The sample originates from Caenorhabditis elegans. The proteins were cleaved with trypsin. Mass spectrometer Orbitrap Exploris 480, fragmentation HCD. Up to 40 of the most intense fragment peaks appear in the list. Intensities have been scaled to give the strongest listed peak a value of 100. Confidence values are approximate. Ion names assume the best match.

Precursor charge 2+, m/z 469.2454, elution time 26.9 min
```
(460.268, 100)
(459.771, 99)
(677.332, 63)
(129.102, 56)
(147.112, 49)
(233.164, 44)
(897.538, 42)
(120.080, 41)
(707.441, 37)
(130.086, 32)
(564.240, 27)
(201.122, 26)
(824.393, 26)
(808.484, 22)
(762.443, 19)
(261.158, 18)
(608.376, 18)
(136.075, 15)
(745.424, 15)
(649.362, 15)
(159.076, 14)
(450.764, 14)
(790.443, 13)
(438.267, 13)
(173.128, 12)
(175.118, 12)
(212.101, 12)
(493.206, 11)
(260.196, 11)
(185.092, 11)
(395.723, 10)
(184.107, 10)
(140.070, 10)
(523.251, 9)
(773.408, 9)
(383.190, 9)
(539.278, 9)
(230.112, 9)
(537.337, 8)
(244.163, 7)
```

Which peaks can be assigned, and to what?
F immonium: 120.080
y1-H2O: 129.102
y1-NH3: 130.086
y1: 147.112
a2: 233.164
b2: 261.158
y4: 493.206
y5: 564.240
y6: 677.332
y7: 824.393

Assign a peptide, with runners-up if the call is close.
IFIAC(cam)ADK
How sure: very strong, 99%

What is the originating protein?
mRNA export factor rae-1 (rae-1, Q93454), residues 104 to 111.

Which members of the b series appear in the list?
b2.